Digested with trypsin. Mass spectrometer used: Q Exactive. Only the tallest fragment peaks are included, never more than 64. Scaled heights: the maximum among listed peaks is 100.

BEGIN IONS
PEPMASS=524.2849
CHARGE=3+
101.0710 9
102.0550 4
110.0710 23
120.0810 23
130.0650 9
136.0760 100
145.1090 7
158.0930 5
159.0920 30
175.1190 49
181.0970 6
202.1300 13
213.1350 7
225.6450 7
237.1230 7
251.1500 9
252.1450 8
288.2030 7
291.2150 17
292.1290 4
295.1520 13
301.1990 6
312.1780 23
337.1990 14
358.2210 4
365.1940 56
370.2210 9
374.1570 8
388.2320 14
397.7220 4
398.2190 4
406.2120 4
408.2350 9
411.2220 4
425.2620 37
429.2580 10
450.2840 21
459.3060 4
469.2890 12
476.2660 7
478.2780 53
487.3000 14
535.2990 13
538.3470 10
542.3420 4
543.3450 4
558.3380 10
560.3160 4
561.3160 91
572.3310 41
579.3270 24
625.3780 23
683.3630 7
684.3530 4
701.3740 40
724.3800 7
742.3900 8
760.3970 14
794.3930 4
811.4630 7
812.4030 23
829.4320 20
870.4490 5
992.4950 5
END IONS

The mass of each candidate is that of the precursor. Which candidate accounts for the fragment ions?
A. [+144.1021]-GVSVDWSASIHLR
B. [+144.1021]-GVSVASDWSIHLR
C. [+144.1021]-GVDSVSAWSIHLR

Option: B; peptide: [+144.1021]-GVSVASDWSIHLR. b and y ions matched in the spectrum: 10 for A, 13 for B and 10 for C.

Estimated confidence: 0.99
Interpreted peaks: y1+ at 175.1190; y2+ at 288.2030; y3+ at 425.2620; y3++ at 213.1350; y4+ at 538.3470; y5+ at 625.3780; y6+ at 811.4630; b1+ at 202.1300; b2+ at 301.1990; b3+ at 388.2320; b4+ at 487.3000; b5+ at 558.3380; b7+ at 760.3970; y1-NH3+ at 158.0930; y3-NH3+ at 408.2350; y6-NH3++ at 397.7220; b3-H2O+ at 370.2210; b4-H2O+ at 469.2890; b7-H2O+ at 742.3900; a4+ at 459.3060; Imm-H at 110.0710; Imm-W at 159.0920; whole tag at 145.1090